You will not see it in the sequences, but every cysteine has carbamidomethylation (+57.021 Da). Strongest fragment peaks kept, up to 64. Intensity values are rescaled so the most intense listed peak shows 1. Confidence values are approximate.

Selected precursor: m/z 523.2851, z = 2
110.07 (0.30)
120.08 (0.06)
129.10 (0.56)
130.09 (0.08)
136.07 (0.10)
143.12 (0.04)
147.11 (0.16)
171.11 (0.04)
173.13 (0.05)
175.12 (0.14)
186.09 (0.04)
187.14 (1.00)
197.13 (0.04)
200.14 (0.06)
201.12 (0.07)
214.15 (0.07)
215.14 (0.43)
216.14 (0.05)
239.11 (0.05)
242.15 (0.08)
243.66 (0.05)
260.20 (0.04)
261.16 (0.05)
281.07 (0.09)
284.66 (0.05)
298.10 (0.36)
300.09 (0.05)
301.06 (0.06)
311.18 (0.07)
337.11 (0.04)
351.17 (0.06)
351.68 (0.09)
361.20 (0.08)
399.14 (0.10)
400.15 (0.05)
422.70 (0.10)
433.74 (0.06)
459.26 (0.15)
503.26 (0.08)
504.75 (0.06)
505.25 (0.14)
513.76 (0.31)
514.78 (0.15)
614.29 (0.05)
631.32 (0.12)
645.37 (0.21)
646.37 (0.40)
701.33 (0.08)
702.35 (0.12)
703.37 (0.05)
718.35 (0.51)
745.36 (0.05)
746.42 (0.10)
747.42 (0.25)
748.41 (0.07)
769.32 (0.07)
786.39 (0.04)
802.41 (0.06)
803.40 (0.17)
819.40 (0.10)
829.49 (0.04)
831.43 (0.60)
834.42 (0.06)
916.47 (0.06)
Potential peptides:
- TLLSQNQGGK - near certain
PTMs: none
Error: -0.7 ppm
Matched intensity: 41%
Backbone bonds with an ion: 5 of 9
Specificity: one end was not made by the enzyme
Peak identities: {"a2": 187.14, "y8": 831.43, "y1-H2O": 129.10, "y7": 718.35, "b2": 215.14, "y1": 147.11, "precursor-NH3++": 514.78, "y1-NH3": 130.09, "y5": 503.26, "y6-NH3": 614.29, "y3": 261.16, "b2-H2O": 197.13}

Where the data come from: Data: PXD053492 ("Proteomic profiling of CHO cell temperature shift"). The biological source of the sample is Cricetulus griseus. Sample conditions: strain: CHO-K1 (monoclonal antibody producing); material: cells; medium: SFM-II; treatment: temperature shift to 31 °C. Peptides were generated by digestion with trypsin. For these measurements the instrument was Orbitrap Eclipse and fragmentation was done by HCD.